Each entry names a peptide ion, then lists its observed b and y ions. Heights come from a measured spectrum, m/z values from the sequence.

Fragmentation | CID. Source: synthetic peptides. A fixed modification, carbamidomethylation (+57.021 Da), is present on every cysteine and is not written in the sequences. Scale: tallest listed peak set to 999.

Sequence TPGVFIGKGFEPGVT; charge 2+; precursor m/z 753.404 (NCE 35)
693.874 | 999 b(14) 2+
1133.599 | 669 b(11)
373.208 | 310 y(4)
1151.609 | 200 y(11)
891.457 | 180 y(9)
1004.556 | 170 b(10)
615.350 | 120 b(6)
355.198 | 80 b(4)
502.266 | 70 b(5)
644.340 | 70 b(13) 2+
800.466 | 50 b(8)
702.880 | 40 y(14) 2+
672.372 | 30 b(7)
834.436 | 30 y(8)
256.129 | 20 b(3)
654.353 | 20 y(13) 2+
706.341 | 20 y(7)
1307.699 | 20 y(13)
857.488 | 10 b(9)
1287.673 | 10 b(13)

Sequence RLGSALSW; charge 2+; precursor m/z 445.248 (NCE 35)
685.399 | 999 b(7)
598.367 | 839 b(6)
292.129 | 689 y(2)
205.097 | 519 y(1)
485.283 | 70 b(5)
405.213 | 50 y(3)
414.246 | 50 b(4)
343.203 | 40 b(7) 2+
476.250 | 20 y(4)
270.192 | 10 b(2)
620.304 | 10 y(6)

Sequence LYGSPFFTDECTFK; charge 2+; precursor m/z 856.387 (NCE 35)
1291.566 | 999 y(10)
646.287 | 300 y(10) 2+
900.377 | 300 y(7)
1047.445 | 270 y(8)
1435.620 | 250 y(12)
799.329 | 200 y(6)
718.314 | 130 y(12) 2+
421.208 | 120 b(4)
684.302 | 110 y(5)
689.803 | 110 y(11) 2+
799.845 | 100 y(13) 2+
1194.514 | 90 y(9)
277.155 | 70 b(2)
812.398 | 60 b(7)
555.260 | 50 y(4)
1378.598 | 50 y(11)
1028.472 | 40 b(9)
334.176 | 30 b(3)
665.329 | 30 b(6)
1418.593 | 30 b(12)
395.229 | 20 y(3)
518.261 | 20 b(5)
913.445 | 20 b(8)
1157.515 | 20 b(10)
1565.662 | 10 b(13)

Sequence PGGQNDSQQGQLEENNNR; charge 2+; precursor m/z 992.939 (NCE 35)
1073.497 | 999 y(9)
1416.646 | 899 y(12)
775.333 | 729 y(6)
888.417 | 669 y(7)
646.290 | 649 y(5)
569.231 | 629 b(6)
1201.556 | 460 y(10)
517.248 | 410 y(4)
912.381 | 250 b(9)
1339.587 | 230 b(13)
1210.545 | 180 b(12)
1329.614 | 180 y(11)
1097.461 | 170 b(11)
784.322 | 150 b(8)
1531.673 | 150 y(13)
1016.476 | 130 y(8)
1468.630 | 130 b(14)
340.162 | 100 b(4)
454.204 | 100 b(5)
915.902 | 100 y(16) 2+
403.205 | 90 y(3)
1645.716 | 90 y(14)
944.412 | 70 y(17) 2+
656.263 | 60 b(7)
766.340 | 60 y(13) 2+
969.402 | 50 b(10)
1582.673 | 50 b(15)
1696.716 | 40 b(16)
1810.759 | 30 b(17)
289.162 | 20 y(2)
823.362 | 20 y(14) 2+

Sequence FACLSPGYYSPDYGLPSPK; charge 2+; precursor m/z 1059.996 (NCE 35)
1540.732 | 999 y(14)
1223.594 | 240 y(11)
973.499 | 200 y(9)
1627.764 | 130 y(15)
579.260 | 110 b(5)
896.397 | 110 b(8)
761.419 | 80 y(7)
950.943 | 80 y(17) 2+
1146.492 | 80 b(10)
1691.741 | 70 b(15)
770.870 | 60 y(14) 2+
1386.658 | 60 y(12)
428.250 | 50 y(4)
1443.679 | 40 y(13)
598.356 | 30 y(6)
870.928 | 30 y(16) 2+
1358.572 | 30 b(12)
379.143 | 20 b(3)
733.334 | 20 b(7)
814.386 | 20 y(15) 2+
1521.635 | 20 b(13)
1740.848 | 20 y(16)
492.228 | 10 b(4)
876.446 | 10 y(8)
1875.826 | 10 b(17)

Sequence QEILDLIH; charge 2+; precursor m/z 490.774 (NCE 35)
497.272 | 999 y(4)
610.356 | 929 y(5)
382.245 | 709 y(3)
362.224 | 450 y(6) 2+
723.440 | 310 y(6)
269.161 | 250 y(2)
156.077 | 190 y(1)
371.193 | 120 b(3)
258.108 | 110 b(2)
825.472 | 50 b(7)
599.304 | 40 b(5)
249.140 | 20 y(4) 2+
712.388 | 20 b(6)
305.682 | 10 y(5) 2+

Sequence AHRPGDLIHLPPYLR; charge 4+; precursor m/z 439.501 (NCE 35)
323.190 | 999 y(5) 2+
499.270 | 500 b(9) 2+
555.812 | 350 b(10) 2+
645.372 | 270 y(5)
370.877 | 210 b(10) 3+
548.319 | 150 y(4)
333.182 | 120 b(9) 3+
379.732 | 50 y(6) 2+
403.228 | 50 b(11) 3+
516.300 | 50 y(13) 3+
430.741 | 40 b(8) 2+
860.474 | 40 b(8)
274.663 | 30 y(4) 2+
451.266 | 20 y(3)
561.986 | 20 y(14) 3+
647.369 | 20 y(11) 2+

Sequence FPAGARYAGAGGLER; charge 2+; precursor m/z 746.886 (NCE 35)
1318.654 | 999 b(14)
893.448 | 709 y(9)
730.384 | 490 y(8)
659.347 | 380 y(7)
624.826 | 360 y(13) 2+
600.325 | 290 b(6)
1189.611 | 230 b(13)
589.307 | 220 y(12) 2+
673.352 | 220 y(14) 2+
531.289 | 210 y(5)
1076.527 | 210 b(12)
962.484 | 200 b(10)
834.426 | 130 b(8)
1019.506 | 130 b(11)
602.326 | 110 y(6)
525.278 | 100 y(10) 2+
474.267 | 80 y(4)
891.447 | 80 b(9)
538.767 | 70 b(12) 2+
245.128 | 60 b(2)
316.166 | 60 b(3)
444.224 | 60 b(5)
560.797 | 60 y(11) 2+
763.389 | 60 b(7)
417.246 | 50 y(3)
595.309 | 50 b(13) 2+
304.162 | 40 y(2)
373.187 | 40 b(4)
330.177 | 30 y(7) 2+
417.716 | 30 b(8) 2+
481.746 | 30 b(10) 2+
1120.586 | 30 y(11)
446.227 | 20 b(9) 2+
1049.549 | 20 y(10)
382.198 | 10 b(7) 2+
447.227 | 10 y(9) 2+
510.257 | 10 b(11) 2+
1177.607 | 10 y(12)
1248.644 | 10 y(13)
1345.697 | 10 y(14)

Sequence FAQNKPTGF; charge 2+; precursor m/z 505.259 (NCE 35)
396.206 | 999 y(7) 2+
663.346 | 939 y(6)
791.405 | 619 y(7)
421.208 | 529 y(4)
219.113 | 390 b(2)
549.303 | 290 y(5)
787.410 | 280 b(7)
223.108 | 270 y(2)
347.171 | 260 b(3)
431.725 | 220 y(8) 2+
461.214 | 200 b(4)
166.086 | 190 y(1)
844.431 | 190 b(8)
422.719 | 180 b(8) 2+
589.309 | 170 b(5)
862.442 | 160 y(8)
324.155 | 50 y(3)
686.362 | 40 b(6)
295.158 | 20 b(5) 2+
394.208 | 20 b(7) 2+

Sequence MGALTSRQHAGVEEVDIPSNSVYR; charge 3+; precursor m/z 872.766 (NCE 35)
841.402 | 999 b(16) 2+
822.410 | 799 y(7)
897.944 | 569 b(17) 2+
734.354 | 410 b(14) 2+
783.888 | 380 b(15) 2+
1050.521 | 280 y(9)
935.495 | 200 y(8)
669.833 | 190 b(13) 2+
605.311 | 150 b(12) 2+
982.489 | 90 b(9)
1149.590 | 90 y(10)
555.777 | 80 b(11) 2+
527.267 | 70 b(10) 2+
845.430 | 70 b(8)
1278.632 | 70 y(11)
725.358 | 60 y(6)
1053.526 | 60 b(10)
1122.554 | 60 y(20) 2+
1407.675 | 40 y(12)
491.748 | 30 b(9) 2+
1209.616 | 30 b(12)
1221.589 | 30 b(23) 2+
717.371 | 20 b(7)
946.470 | 20 b(18) 2+
950.463 | 20 y(17) 2+
1072.030 | 20 y(19) 2+
1140.058 | 20 b(22) 2+
1179.096 | 20 y(21) 2+
1563.765 | 20 y(14)
524.283 | 10 y(4)
638.326 | 10 y(5)
886.434 | 10 y(16) 2+
1028.514 | 10 y(18) 2+
1090.524 | 10 b(21) 2+
1243.125 | 10 y(23) 2+

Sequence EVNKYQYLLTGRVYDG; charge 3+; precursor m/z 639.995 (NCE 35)
864.459 | 999 b(14) 2+
782.928 | 529 b(13) 2+
626.832 | 430 b(10) 2+
666.321 | 340 y(6)
576.308 | 320 b(9) 2+
767.368 | 320 y(7)
609.299 | 230 y(5)
519.766 | 170 b(8) 2+
880.452 | 140 y(8)
733.394 | 120 b(12) 2+
921.973 | 120 b(15) 2+
354.130 | 60 y(3)
440.730 | 60 y(8) 2+
925.441 | 50 b(7)
1038.526 | 50 b(8)
453.198 | 40 y(4)
463.224 | 40 b(7) 2+
191.066 | 30 y(2)
384.188 | 30 y(7) 2+
471.256 | 30 b(4)
497.272 | 30 y(9) 2+
724.364 | 30 y(12) 2+
845.433 | 30 y(14) 2+
381.693 | 20 b(6) 2+
578.803 | 20 y(10) 2+
762.378 | 20 b(6)
993.536 | 20 y(9)
655.343 | 10 b(11) 2+
1151.609 | 10 b(9)

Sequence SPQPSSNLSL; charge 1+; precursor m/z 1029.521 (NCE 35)
717.378 | 999 y(7)
811.394 | 340 b(8)
845.436 | 200 y(8)
898.427 | 170 b(9)
497.235 | 90 b(5)
698.310 | 70 b(7)
584.267 | 40 b(6)
533.293 | 30 y(5)
942.489 | 30 y(9)
410.203 | 20 b(4)
446.261 | 20 y(4)